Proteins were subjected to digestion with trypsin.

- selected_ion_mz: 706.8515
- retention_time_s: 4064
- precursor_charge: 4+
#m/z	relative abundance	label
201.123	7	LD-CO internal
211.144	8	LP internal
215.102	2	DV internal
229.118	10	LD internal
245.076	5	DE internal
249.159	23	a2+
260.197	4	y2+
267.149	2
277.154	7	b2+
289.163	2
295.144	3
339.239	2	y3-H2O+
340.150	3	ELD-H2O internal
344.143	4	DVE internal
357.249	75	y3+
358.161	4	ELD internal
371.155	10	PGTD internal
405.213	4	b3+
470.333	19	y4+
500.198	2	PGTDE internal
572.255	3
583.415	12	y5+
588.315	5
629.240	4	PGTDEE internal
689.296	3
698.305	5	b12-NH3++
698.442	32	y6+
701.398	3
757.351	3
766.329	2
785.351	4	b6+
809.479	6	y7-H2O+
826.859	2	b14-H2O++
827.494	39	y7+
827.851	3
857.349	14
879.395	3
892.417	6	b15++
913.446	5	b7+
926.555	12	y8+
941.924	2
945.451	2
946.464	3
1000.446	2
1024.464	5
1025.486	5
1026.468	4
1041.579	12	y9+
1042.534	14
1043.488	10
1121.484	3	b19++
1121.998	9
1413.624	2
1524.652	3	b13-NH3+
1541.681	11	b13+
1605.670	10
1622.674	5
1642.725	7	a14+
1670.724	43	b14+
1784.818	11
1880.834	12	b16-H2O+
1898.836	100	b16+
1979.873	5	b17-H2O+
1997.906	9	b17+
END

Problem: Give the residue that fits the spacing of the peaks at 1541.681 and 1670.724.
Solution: Peak-to-peak difference 129.043; matches glutamate (E), residue mass 129.043.

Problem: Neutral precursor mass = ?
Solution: First m/z − 1.00728, then × 4: 2823.377 Da.

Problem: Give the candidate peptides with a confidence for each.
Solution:
* YIQENHKEPGTDEELDVEDLLPIK, confident, 99%
Probable second peptide in the scan: EHEPC[+57.0215]IIFM[+15.9949]DEIDAIGGR [z=3] - y3+ 289.16, y7+ 701.40, b7+ 879.40, b8+ 1026.47